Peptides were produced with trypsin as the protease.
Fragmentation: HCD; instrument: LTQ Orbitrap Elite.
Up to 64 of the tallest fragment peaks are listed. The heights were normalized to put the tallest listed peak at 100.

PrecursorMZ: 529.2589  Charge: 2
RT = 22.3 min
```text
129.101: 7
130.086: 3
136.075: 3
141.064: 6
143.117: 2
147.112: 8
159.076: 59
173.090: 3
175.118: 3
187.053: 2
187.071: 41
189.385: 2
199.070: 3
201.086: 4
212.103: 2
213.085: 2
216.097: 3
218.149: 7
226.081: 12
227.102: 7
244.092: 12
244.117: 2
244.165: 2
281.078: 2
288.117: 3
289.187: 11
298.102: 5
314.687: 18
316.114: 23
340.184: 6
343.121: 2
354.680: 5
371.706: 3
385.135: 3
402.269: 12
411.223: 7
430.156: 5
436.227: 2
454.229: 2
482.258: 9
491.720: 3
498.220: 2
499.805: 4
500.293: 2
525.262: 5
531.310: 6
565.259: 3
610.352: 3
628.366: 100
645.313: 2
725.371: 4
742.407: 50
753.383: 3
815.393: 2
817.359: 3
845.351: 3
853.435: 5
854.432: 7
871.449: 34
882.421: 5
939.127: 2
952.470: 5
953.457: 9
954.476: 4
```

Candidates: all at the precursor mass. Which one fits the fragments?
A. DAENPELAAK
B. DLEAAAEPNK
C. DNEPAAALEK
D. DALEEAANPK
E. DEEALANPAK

The answer is A.

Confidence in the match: 99%
Ions assigned:
* 628.366 = y6
* 159.076 = a2
* 742.407 = y7
* 187.071 = b2
* 871.449 = y8
* 316.114 = b3
* 314.687 = y6++
* 402.269 = y4
* 244.092 = int(EN)
* 226.081 = int(EN-H2O)
* 289.187 = y3
* 482.258 = int(PELAA)
* 147.112 = y1
* 854.432 = y8-NH3
* 129.101 = y1-H2O
* 218.149 = y2
* 411.223 = int(PELA)
* 227.102 = int(PE)
* 531.310 = y5
* 340.184 = int(PEL)
* 298.102 = b3-H2O
* 853.435 = y8-H2O
* 430.156 = b4
* 201.086 = int(AE)
* 130.086 = y1-NH3
* 610.352 = y6-H2O
* 216.097 = int(EN-CO)
* 371.706 = y7++
* 288.117 = a3
* 173.090 = int(AE-CO)
* 454.229 = int(NPEL)
* 436.227 = y8++
* 212.103 = int(NP)